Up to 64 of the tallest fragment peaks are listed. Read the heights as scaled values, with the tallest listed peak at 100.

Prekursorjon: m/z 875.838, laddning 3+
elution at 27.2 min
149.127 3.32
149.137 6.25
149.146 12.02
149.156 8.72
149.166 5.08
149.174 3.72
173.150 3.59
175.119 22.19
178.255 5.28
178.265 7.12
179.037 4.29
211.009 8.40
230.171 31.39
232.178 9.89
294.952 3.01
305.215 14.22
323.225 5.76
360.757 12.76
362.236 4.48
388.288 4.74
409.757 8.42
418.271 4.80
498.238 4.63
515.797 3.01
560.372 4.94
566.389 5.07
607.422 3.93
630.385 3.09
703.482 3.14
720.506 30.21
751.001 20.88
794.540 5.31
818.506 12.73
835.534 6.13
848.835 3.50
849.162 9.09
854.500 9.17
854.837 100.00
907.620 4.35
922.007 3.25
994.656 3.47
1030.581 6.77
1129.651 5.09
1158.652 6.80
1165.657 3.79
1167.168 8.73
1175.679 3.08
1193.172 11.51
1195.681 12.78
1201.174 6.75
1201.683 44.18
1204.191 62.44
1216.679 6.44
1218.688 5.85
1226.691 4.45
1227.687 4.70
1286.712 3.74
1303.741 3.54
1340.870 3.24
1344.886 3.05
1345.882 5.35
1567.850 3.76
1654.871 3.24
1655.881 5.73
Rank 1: [TMTpro]-GK[TMTpro]LSYTQQM[Oxidation]EDLK[TMTpro]R
Conf.: high
Alternatives: -
PTMs: a TMTpro tag on the N-terminus, a TMTpro tag on K2, oxidation on M9 and a TMTpro tag on K13; Elemental formula: C96[13C]21H196N24[15N]6O34S; Protein: Myosin-6 (Myh6, Q02566); Residues: 1306-1319; Taxon: Mus musculus; Order not shown by the fragments: Y5-E10
Ions assigned:
y1	175.119
y2	607.422
y3	720.506
y3^2	360.757
y4	835.534
y4^2	418.271
b1	362.236
b2	794.540
b3	907.620
b4	994.656
y3-NH3	703.482
y4-NH3	818.506
y4-NH3^2	409.757
y7-CH4SO	1175.679
y10-CH4SO	1567.850
y11-CH4SO	1654.871
prec-CH4SO^3	854.500
whole tag	305.215
y11-CH4SO+i	1655.881

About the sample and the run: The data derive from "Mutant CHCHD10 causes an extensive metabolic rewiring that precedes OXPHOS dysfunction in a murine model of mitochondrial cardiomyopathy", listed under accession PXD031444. Source organism: Mus musculus. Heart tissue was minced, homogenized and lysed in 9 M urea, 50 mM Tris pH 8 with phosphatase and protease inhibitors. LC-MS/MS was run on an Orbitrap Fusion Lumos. Experimental condition: material: heart. enzyme=trypsin. Spectra from Orbitrap Fusion Lumos, fragmentation method HCD.